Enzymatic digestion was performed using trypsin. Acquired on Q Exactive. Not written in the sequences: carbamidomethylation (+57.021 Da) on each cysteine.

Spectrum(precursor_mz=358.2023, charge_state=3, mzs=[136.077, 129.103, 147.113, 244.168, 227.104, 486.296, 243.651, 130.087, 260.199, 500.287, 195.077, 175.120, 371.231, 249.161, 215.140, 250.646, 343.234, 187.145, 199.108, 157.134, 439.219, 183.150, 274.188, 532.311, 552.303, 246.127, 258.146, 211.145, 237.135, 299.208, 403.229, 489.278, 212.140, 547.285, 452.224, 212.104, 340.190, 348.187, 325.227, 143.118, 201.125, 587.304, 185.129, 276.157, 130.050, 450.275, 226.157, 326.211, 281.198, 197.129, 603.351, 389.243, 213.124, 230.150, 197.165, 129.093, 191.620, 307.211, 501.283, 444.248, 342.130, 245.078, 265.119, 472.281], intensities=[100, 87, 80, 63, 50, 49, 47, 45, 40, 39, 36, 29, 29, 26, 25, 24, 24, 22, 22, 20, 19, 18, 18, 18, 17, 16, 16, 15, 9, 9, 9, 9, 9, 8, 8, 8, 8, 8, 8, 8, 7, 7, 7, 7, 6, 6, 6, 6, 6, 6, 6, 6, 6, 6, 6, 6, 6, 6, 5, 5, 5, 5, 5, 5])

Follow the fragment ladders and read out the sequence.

The precursor ion (m/z 358.2023, charge 3+) has a neutral mass of 1071.585 Da.

y ladder as read from the C-terminus, with water plus a proton (19.018) as the base:
y1 147.113: +128.095 = K
y2 260.199: +113.086 = L/I
y3 389.243: +129.044 = E
y4 486.296: +97.053 = P
Beyond the last y ion, up to the whole peptide (MH+): 586.30 = an unresolved gap

b ladder (N-terminus first), start = proton (1.007):
b2 230.150: +229.143 = maybe K + T; order not shown
b3 343.234: +113.084 = L/I
b4 472.281: +129.047 = E
b5 587.304: +115.023 = D

These singly charged ions give only part of the sequence: <gap 229.143>LEDPELK. Any L could be I.

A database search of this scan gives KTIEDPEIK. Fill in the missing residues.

KT weighs 229.143, for the gap of 229.143.
Peptide mass: 1071.581 Da (calculated).

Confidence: confident
Assigned peaks:
* 129.103 = y1-H2O
* 130.087 = y1-NH3
* 147.113 = y1
* 212.140 = b2-H2O
* 213.124 = b2-NH3
* 230.150 = b2
* 243.651 = y4++
* 260.199 = y2
* 325.227 = b3-H2O
* 326.211 = b3-NH3
* 340.190 = internal-PEI
* 342.130 = internal-EDP
* 343.234 = b3
* 371.231 = y3-H2O
* 389.243 = y3
* 472.281 = b4
* 486.296 = y4
* 587.304 = b5